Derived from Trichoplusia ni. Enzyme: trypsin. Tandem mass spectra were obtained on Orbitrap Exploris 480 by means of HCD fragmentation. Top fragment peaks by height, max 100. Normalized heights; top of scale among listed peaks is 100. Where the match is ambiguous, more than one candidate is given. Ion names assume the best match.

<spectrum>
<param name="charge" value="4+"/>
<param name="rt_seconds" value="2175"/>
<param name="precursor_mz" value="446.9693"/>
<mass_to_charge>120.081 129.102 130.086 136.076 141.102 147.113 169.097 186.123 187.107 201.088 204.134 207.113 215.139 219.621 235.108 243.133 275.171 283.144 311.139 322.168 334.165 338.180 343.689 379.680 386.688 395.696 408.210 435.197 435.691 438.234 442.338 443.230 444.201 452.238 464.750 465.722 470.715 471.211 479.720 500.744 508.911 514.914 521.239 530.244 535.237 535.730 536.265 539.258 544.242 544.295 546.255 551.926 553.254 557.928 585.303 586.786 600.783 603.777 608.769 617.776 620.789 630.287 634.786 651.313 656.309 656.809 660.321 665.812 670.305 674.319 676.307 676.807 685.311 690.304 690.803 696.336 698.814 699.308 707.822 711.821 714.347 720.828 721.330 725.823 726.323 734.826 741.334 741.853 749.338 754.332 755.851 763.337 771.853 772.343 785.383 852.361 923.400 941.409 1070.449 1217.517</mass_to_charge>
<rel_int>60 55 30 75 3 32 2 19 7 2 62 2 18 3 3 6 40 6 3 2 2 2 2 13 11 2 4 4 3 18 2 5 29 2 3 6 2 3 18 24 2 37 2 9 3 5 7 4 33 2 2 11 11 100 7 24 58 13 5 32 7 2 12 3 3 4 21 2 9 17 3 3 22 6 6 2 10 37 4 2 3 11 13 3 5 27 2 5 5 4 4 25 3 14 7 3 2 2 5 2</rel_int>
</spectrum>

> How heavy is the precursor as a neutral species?
A neutral mass of 1783.848 Da follows from (m/z − 1.00728) × 4.

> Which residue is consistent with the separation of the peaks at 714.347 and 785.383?
The peaks are 71.036 apart, matching alanine (A) with residue mass 71.037.

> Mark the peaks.
120.081 (F immonium); 129.102 (y1-H2O); 130.086 (y1-NH3); 136.076 (Y immonium); 147.113 (y1); 186.123 (y2-H2O); 187.107 (y2-NH3); 201.088 (int(AE)); 204.134 (y2); 207.113 (int(YA-CO)); 215.139 (a2); 219.621 (y4²⁺); 235.108 (int(YA)); 243.133 (b2); 275.171 (y3); 283.144 (int(FY-CO)); 311.139 (int(FY)); 334.165 (b9³⁺); 438.234 (y4); 443.230 (b8²⁺); 500.744 (b9²⁺); 514.914 (y14³⁺); 536.265 (b10²⁺); 557.928 (y15³⁺); 585.303 (y5); 600.783 (b11²⁺); 620.789 (y11-H2O²⁺); 674.319 (b12²⁺); 696.336 (y6-H2O); 714.347 (y6); 755.851 (b13²⁺); 785.383 (y7)

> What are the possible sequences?
IEGARSRDDAEFYAGK
Estimated probability: 99%
Not ruled out: none found